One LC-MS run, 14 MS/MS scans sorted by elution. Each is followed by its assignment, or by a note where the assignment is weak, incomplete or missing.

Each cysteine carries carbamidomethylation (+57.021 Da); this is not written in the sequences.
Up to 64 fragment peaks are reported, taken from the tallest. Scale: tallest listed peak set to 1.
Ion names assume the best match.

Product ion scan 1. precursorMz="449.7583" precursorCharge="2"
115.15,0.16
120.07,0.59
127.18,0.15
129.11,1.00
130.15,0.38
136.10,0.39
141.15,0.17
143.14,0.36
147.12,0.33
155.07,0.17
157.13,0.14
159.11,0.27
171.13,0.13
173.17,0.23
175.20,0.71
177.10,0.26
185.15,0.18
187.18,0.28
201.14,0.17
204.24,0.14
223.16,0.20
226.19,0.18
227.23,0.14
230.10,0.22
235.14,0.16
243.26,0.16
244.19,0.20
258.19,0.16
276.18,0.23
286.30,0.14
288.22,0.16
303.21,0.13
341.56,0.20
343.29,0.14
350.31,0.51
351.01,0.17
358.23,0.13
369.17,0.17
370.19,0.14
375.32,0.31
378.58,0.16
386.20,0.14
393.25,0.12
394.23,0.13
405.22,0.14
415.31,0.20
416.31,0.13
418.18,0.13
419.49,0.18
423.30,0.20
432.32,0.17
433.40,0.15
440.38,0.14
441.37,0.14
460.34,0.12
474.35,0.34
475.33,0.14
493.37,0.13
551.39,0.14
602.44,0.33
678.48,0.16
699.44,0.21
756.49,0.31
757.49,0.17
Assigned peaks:
a2: 115.15
b2: 143.14
y1-H2O: 157.13
y1: 175.20
y2: 288.22
y6(2+): 350.31
y3-NH3: 358.23
y3: 375.32
y4: 474.35
y4 isotope: 475.33
y5: 602.44
y6: 699.44
y7: 756.49
y7 isotope: 757.49
Suggested sequence: AAGPQVSIR
Confidence: 98%

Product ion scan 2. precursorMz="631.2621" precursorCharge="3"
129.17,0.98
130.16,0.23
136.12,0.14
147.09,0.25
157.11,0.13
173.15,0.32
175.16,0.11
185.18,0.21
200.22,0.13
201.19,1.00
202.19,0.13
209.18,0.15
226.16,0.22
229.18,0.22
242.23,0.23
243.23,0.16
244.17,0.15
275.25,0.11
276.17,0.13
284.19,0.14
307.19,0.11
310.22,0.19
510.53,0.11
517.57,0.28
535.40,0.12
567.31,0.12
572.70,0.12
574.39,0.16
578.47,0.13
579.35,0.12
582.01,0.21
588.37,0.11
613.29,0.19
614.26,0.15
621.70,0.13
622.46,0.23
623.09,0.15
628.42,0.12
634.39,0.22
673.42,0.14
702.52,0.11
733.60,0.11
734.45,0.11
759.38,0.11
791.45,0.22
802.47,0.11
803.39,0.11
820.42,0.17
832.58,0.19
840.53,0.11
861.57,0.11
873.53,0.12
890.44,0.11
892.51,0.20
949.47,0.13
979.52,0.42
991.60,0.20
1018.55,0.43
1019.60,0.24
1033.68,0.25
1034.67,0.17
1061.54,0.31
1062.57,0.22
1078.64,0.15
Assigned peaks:
y1-H2O: 129.17
imm Y: 136.12
y1: 147.09
a2: 201.19
b2: 229.18
y2: 310.22
b9(2+) or y12(3+): 517.57
y4-H2O: 567.31
y9(2+): 574.39
y13(2+) or b7: 832.58
b14(2+): 873.53
Suggested sequence: DINECLSSNHHCDYK
Confidence: 50%

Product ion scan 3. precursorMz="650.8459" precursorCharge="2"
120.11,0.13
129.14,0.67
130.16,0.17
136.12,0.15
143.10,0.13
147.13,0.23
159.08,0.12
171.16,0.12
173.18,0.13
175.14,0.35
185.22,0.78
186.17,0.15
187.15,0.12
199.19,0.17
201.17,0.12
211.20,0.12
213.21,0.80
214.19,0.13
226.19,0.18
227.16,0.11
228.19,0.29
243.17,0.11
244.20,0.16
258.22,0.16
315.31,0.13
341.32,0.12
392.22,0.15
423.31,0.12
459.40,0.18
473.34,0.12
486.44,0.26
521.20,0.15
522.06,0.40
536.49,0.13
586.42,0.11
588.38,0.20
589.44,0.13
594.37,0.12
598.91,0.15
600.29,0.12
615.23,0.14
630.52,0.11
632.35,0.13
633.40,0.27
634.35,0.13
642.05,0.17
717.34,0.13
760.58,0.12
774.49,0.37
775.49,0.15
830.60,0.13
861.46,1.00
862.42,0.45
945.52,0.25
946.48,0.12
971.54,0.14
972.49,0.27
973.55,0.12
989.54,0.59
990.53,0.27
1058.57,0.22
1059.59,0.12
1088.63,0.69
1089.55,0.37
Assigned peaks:
y1: 175.14
a2: 185.22
b2: 213.21
b4-NH3: 423.31
y4: 459.40
y5: 588.38
precursor-H2O(2+): 642.05
y6: 717.34
y7: 774.49
y7 isotope: 775.49
y8: 861.46
y8 isotope: 862.42
y9-H2O: 971.54
y9-NH3: 972.49
y9-NH3 isotope: 973.55
y9: 989.54
y9 isotope: 990.53
y10: 1088.63
y10 isotope: 1089.55
Suggested sequence: VIVQSGEENGIR
Confidence: 99%
Source protein: Uncharacterized protein (A0A913X8X3)

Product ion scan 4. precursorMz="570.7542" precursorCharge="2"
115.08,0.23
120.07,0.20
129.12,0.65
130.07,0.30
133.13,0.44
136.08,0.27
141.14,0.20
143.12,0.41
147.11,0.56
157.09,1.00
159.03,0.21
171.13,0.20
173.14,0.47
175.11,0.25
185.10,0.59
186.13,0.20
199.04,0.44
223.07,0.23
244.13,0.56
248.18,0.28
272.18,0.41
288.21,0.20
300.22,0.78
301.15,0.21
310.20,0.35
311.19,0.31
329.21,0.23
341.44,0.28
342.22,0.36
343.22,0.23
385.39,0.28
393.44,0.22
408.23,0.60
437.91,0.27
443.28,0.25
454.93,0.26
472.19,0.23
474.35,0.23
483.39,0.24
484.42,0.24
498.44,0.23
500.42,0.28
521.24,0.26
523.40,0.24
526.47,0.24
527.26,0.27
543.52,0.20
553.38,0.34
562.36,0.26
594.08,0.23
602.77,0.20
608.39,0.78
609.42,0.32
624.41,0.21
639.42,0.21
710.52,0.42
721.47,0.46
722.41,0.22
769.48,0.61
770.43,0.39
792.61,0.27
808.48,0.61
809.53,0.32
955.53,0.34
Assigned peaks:
y1-H2O: 129.12
y1: 147.11
b2: 173.14
y2: 248.18
y3: 408.23
y4: 521.24
y5: 608.39
y5 isotope: 609.42
y6: 721.47
y6 isotope: 722.41
y7: 808.48
y7 isotope: 809.53
Suggested sequence: GDCSLSICTK
Confidence: 99%
Source protein: ADAM10 endopeptidase (A0A913XV00)

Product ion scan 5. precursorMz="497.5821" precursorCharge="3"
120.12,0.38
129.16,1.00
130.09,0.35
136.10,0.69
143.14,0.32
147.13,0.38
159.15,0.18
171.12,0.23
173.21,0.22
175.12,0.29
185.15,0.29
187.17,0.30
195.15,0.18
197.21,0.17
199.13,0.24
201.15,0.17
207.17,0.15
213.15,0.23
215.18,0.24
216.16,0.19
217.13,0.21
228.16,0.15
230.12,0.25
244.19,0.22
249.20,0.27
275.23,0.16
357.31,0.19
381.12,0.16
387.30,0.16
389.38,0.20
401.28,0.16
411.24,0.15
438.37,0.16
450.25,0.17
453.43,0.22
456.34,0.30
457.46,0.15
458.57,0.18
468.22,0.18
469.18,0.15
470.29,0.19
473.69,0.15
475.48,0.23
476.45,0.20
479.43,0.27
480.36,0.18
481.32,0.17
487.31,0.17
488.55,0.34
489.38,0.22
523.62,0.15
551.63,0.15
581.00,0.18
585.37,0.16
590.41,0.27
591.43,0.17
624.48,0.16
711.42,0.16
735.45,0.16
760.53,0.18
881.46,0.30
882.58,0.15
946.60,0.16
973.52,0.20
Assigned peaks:
y1-H2O: 129.16
y1: 147.13
b2: 230.12
y2: 275.23
y3-NH3 or b7-H2O(2+): 357.31
y7(2+): 381.12
y8(2+): 438.37
y4: 475.48
y10(2+): 523.62
y11(2+): 581.00
y5: 590.41
y7: 760.53
y9: 946.60
Suggested sequence: DNTDVADGLDTVKK
Confidence: 99%
Source protein: Uncharacterized protein (A0A913WWD4)

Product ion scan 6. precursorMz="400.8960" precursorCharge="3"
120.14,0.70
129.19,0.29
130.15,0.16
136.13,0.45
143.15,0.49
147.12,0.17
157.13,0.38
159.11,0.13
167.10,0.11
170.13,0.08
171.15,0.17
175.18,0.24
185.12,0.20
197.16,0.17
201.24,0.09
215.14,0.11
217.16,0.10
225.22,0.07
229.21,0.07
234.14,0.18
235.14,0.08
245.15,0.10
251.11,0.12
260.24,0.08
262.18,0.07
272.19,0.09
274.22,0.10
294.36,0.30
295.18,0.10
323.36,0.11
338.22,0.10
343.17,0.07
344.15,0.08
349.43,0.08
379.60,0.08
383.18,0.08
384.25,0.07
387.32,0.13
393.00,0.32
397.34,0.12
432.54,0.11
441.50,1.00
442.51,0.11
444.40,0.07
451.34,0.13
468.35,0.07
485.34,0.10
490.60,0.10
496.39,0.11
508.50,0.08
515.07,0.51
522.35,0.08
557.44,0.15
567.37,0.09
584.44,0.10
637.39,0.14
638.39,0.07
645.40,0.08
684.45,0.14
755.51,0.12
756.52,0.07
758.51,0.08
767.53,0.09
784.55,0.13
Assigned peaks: none made
Suggested sequence: unassigned

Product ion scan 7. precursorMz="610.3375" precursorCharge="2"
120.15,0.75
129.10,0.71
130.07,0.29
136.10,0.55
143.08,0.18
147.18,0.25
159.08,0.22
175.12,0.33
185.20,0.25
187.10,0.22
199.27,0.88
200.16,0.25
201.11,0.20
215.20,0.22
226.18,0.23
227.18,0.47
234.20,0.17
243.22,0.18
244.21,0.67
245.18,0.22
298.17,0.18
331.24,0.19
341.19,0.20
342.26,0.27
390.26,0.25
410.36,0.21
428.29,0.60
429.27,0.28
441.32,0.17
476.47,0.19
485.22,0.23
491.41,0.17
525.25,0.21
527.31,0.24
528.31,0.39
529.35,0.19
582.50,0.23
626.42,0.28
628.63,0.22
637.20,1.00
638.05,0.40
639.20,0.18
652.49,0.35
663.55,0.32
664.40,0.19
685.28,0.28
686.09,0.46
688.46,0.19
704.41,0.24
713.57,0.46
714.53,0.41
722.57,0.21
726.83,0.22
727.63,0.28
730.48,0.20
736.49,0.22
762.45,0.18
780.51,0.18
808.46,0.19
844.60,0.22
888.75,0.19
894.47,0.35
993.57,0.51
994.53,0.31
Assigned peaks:
imm F: 120.15
y1-H2O: 129.10
y1: 147.18
a2: 199.27
b2: 227.18
y2: 234.20
a3: 298.17
y4: 390.26
y7-H2O: 762.45
y7: 780.51
y8: 894.47
y9: 993.57
y9 isotope: 994.53
Suggested sequence: IIVNNFEGVSK
Confidence: 90%
Source protein: Sema domain-containing protein (A0A913YUB6)

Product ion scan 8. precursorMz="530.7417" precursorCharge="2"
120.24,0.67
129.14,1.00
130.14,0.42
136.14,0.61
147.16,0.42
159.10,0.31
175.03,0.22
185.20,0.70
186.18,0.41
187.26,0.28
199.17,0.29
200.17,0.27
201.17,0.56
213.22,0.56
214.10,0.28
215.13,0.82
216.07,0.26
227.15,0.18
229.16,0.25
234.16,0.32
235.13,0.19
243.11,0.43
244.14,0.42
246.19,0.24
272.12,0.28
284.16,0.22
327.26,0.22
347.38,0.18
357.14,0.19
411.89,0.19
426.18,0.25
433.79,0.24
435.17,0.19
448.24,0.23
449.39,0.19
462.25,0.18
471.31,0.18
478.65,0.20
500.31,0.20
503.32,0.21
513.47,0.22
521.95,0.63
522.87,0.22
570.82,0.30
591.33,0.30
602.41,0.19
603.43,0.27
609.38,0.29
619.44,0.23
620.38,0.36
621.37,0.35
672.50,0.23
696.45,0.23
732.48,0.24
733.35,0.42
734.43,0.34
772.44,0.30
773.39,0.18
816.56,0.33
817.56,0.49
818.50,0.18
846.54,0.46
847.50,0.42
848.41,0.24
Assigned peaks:
imm F: 120.24
y1-H2O: 129.14
imm Y: 136.14
y1: 147.16
y2: 234.16
b2-NH3: 272.12
y3: 347.38
b3-NH3: 435.17
y4: 462.25
precursor-H2O(2+): 521.95
y5: 609.38
y6: 772.44
y6 isotope: 773.39
Suggested sequence: QCYFDLSK
Confidence: 98%
Source protein: Sodium/potassium-transporting ATPase subunit beta (A0A913XFG6)

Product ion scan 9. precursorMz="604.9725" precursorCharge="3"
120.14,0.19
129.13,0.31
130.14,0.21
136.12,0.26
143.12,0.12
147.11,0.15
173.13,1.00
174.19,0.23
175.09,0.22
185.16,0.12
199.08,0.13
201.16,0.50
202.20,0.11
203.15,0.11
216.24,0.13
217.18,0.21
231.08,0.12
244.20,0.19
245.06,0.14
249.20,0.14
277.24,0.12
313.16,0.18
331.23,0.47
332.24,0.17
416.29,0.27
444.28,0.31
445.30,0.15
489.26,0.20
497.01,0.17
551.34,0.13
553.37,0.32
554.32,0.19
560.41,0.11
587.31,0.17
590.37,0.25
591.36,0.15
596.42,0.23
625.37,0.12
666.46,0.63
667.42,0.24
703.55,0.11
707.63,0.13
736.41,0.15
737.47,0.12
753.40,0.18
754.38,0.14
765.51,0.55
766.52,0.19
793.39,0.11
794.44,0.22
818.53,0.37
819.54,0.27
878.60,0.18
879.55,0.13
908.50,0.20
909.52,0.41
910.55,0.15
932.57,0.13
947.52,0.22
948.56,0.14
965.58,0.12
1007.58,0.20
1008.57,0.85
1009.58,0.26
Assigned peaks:
y1-H2O: 129.13
imm Y: 136.12
y1: 147.11
b2-NH3: 199.08
b2: 216.24
b5(2+): 313.16
y4: 489.26
y5: 590.37
b5: 625.37
y6: 703.55
b6-NH3: 736.41
b6: 753.40
y7: 818.53
y8: 947.52
y8 isotope: 948.56
Suggested sequence: SKYDMQIEDLTTQLK
Confidence: 90%
Source protein: Uncharacterized protein (A0A913WWE5)

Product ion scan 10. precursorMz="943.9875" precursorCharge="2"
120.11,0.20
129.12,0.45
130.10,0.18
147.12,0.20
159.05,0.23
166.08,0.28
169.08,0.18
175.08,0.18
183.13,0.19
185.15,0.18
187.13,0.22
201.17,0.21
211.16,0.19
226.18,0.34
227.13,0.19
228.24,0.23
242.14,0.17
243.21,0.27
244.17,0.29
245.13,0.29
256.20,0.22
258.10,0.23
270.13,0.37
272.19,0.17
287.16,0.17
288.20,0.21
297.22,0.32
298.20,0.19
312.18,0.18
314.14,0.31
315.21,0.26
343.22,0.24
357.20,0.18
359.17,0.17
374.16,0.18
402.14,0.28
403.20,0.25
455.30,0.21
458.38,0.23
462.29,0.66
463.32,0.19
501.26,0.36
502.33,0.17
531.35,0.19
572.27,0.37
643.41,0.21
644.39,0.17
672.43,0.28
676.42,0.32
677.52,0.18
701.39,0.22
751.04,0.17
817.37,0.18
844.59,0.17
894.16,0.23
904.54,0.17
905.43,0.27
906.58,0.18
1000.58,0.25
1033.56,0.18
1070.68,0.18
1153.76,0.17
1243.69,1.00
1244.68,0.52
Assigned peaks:
y1-H2O: 129.12
y1: 147.12
b2-H2O: 183.13
b2: 201.17
y2-H2O: 243.21
y2-NH3: 244.17
b3-H2O: 270.13
b3: 288.20
y3-NH3: 357.20
a4: 359.17
y3: 374.16
y5-NH3: 572.27
y6: 676.42
y6 isotope: 677.52
y13(2+): 751.04
y8: 904.54
y9: 1033.56
y11: 1243.69
y11 isotope: 1244.68
Suggested sequence: ISSVEQPLEDISNTLNK
Confidence: 99%
Source protein: Dystonin-like (A0A913WYD5)

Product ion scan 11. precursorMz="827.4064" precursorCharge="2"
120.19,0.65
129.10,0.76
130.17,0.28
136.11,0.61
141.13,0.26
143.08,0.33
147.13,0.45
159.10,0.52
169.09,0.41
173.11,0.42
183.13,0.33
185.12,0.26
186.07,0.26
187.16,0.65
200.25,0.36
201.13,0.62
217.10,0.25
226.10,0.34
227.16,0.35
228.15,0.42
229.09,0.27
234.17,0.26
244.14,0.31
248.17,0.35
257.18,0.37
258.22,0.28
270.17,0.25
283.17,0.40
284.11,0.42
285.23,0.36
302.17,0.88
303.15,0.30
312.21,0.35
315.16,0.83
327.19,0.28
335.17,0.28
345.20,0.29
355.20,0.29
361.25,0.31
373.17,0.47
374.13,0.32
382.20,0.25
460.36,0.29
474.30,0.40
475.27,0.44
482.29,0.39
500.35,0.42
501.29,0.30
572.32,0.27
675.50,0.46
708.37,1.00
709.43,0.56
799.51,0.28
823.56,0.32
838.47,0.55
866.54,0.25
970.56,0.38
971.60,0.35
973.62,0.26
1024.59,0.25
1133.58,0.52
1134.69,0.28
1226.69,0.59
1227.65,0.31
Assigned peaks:
y1-H2O: 129.10
imm Y: 136.11
y1: 147.13
imm W: 159.10
a2: 173.11
b2-H2O: 183.13
b2: 201.13
y2: 248.17
b3: 315.16
y3: 361.25
y4: 460.36
y6: 675.50
y7: 838.47
y8: 1024.59
y10: 1226.69
y10 isotope: 1227.65
Suggested sequence: AENLSDWYSQVITK
Confidence: 99%
Source protein: Bifunctional glutamate/proline--tRNA ligase (A0A913YA95)

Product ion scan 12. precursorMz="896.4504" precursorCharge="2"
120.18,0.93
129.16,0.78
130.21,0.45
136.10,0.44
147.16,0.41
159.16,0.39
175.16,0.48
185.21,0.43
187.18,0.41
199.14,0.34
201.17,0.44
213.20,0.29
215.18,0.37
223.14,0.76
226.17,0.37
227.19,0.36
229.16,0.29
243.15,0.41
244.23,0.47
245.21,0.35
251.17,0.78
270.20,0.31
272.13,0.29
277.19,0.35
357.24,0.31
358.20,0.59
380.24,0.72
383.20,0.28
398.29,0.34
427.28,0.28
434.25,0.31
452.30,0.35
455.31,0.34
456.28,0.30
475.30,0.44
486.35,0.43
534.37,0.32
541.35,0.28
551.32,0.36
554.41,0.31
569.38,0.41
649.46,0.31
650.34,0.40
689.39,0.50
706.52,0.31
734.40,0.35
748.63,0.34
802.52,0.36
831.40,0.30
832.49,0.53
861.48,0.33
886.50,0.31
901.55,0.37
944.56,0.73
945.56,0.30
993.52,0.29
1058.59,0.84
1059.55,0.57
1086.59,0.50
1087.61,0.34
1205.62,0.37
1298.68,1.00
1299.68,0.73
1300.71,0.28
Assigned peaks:
imm F: 120.18
y1-H2O: 129.16
y1: 147.16
a2: 199.14
y2-H2O: 243.15
b4-H2O: 383.20
y4: 534.37
b6-H2O: 569.38
y6 or b7: 734.40
b8-NH3: 831.40
y8: 944.56
y8 isotope: 945.56
y9: 1058.59
y9 isotope: 1059.55
y10: 1205.62
Suggested sequence: EPSSSVFNPLSILCNK
Confidence: 95%
Source protein: Lipoxygenase domain-containing protein (A0A913XUL9)

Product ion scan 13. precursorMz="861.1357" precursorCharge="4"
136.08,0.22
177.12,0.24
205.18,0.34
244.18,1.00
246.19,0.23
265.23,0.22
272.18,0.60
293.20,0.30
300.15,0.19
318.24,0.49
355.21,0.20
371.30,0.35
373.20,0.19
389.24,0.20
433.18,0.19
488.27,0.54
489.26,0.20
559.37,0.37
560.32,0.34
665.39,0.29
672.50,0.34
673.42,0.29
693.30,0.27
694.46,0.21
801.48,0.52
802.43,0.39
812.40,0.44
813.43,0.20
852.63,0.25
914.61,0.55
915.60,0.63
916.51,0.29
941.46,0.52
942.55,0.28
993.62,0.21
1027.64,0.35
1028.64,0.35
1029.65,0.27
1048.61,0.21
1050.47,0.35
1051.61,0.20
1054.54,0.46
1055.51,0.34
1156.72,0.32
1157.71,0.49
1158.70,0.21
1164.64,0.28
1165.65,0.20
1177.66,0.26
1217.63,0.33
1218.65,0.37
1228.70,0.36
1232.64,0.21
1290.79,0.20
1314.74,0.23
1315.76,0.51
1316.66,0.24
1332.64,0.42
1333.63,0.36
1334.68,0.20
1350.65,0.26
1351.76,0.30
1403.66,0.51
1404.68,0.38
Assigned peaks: none made
Suggested sequence: no reliable match

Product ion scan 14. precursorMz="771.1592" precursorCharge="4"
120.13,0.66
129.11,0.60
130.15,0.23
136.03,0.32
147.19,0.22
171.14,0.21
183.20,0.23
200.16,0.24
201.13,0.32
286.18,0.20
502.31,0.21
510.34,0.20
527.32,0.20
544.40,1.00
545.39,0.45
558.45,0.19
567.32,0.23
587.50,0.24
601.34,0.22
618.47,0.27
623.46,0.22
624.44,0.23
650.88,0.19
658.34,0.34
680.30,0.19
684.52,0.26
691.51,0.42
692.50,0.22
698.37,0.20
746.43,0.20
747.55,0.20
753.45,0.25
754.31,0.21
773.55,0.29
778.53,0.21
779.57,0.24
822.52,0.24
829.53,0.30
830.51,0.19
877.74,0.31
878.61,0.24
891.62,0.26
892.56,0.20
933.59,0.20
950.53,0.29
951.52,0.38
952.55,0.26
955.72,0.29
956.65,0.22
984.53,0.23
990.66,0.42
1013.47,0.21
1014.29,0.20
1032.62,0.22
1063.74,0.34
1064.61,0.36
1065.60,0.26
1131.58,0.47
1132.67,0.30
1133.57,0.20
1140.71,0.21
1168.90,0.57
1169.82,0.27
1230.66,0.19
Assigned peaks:
imm F: 120.13
y1-H2O: 129.11
y1: 147.19
b2: 171.14
b3: 286.18
y5-NH3: 527.32
y5: 544.40
y5 isotope: 545.39
b6-NH3: 601.34
y12(2+) or b19(3+): 684.52
y6: 691.51
y6 isotope: 692.50
b7: 746.43
y22(3+): 822.52
y15(2+): 877.74
y17(2+): 955.72
y27(3+): 990.66
y18(2+): 1013.47
y9: 1032.62
y19(2+): 1063.74
y10: 1131.58
y10 isotope: 1132.67
y21(2+): 1168.90
y11: 1230.66
Suggested sequence: LGDNFAKPLTDGVILCHVVNNLFPNSVK
Confidence: 99%

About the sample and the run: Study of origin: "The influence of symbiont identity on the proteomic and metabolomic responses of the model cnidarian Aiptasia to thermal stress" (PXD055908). This one is from Exaiptasia diaphana. Sample details: material: host tissue fraction (symbionts removed). Protease used: trypsin. Note that the data were acquired on Orbitrap Fusion Lumos with HCD fragmentation. Fragment m/z values are accurate only to about 0.5.